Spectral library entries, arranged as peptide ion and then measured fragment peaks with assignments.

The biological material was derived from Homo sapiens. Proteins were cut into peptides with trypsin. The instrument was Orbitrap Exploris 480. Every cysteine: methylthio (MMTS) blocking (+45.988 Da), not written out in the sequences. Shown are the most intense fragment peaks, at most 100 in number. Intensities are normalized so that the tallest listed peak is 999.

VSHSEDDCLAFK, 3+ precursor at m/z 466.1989
110.071 128 imm. H
120.080 286 imm. F
122.009 354
129.101 335
130.084 221
133.075 71
136.075 999
147.112 503 y1
159.091 82
175.119 98
179.092 47
187.097 129
191.091 410
204.134 209
221.075 45
223.107 174
225.098 337
231.056 43
235.093 134
251.070 55
263.088 75
294.181 429 y2
306.154 60 b3-H2O
312.130 73 int(SHS)
319.161 165
322.156 209
324.169 84 b3
328.140 58 b6 2+
361.030 55
365.219 531 y3
432.253 177
434.186 118
478.303 317 y4
509.750 176
513.674 60
551.305 57
556.201 74
565.200 134
583.185 458
597.204 68
613.807 87
627.301 165 y5
653.228 83
655.274 104 b6
671.222 121
680.320 318
767.352 360
770.297 377 b7
919.294 165 b8
Match confidence: 0.99